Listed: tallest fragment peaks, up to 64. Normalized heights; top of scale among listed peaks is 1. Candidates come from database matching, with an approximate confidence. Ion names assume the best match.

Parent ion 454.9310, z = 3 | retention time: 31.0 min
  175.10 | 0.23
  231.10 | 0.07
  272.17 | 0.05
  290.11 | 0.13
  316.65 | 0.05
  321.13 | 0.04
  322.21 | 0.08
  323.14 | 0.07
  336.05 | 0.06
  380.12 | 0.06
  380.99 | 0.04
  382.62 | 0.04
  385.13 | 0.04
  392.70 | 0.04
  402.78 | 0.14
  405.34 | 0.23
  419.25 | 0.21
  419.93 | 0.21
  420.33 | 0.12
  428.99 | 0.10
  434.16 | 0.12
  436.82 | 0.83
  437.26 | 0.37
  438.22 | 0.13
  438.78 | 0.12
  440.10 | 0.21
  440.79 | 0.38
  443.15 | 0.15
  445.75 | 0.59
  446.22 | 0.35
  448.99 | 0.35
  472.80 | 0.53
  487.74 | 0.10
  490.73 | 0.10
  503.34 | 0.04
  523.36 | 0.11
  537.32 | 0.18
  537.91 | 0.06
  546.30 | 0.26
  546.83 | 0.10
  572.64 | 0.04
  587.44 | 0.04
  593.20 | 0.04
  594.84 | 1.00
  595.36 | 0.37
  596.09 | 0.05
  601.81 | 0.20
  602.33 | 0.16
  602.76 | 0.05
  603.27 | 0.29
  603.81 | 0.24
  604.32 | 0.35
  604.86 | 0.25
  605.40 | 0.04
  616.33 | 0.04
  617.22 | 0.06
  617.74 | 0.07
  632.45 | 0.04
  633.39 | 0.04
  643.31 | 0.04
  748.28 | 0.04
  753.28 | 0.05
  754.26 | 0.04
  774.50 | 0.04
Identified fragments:
- 175.10: y1 +R
- 290.11: y2 +D
- 503.34: y4 +NV
- 604.32: y5 +T
- 774.50: y7 +AV
- 487.74: b6^2
- 537.32: b7^2 +V
- 594.84: b8^2 +D
- 272.17: y2-18
- 632.45: a3
- 448.99: p-18^3
Likeliest peptide: [TMTpro]-RQAVTNVDR, high, 98%
Molecular formula: C50[13C]7H100N18[15N]2O18; Error: +0.9 ppm; Stretches of unproven order: R1-Q2, A3-V4

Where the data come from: The sample was obtained from Streptomyces formicae. Experimental condition: material: whole-cell biomass; medium: SFM agar; time: 5 days growth. Enzyme used for proteolysis: trypsin. Instrument used: Orbitrap Eclipse. Fragmentation used: CID. Fragment tolerance: 0.5 m/z.